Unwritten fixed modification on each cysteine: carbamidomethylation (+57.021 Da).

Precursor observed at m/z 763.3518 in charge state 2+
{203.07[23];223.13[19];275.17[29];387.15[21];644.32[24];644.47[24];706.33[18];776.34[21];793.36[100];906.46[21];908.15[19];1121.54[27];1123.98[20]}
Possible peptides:
1) SDTTTNISSSQEQK (prob. 90%)
Elemental formula: C59H100N18O29 | Monoisotopic mass: 1524.6904 Da | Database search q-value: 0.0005 | From protein: Acetyltransferase component of pyruvate dehydrogenase complex (aceF, Q5ZVD7) | Position in protein: 85-98 | Protein's organism: Legionella pneumophila | Stretches of unproven order: S1-D2, T5-N6, S9-E12, Q13-K14
Ion assignments: 203.07 b(2) | 275.17 y(2) | 387.15 b(4)-H2O | 706.33 y(6) | 776.34 y(7)-NH3 | 793.36 y(7) | 906.46 y(8) | 1121.54 y(10)

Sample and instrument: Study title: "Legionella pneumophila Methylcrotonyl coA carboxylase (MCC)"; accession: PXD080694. The study's record names Legionella pneumophila subsp. pneumophila and Legionella pneumophila subsp. pneumophila str. Philadelphia 1. Sample details: strain: Philadelphia 1 (ATCC 33152); extract: StrepXT affinity purification, SDS-PAGE gel band. Digested with trypsin. What were the spectra measured on? Orbitrap Exploris 240.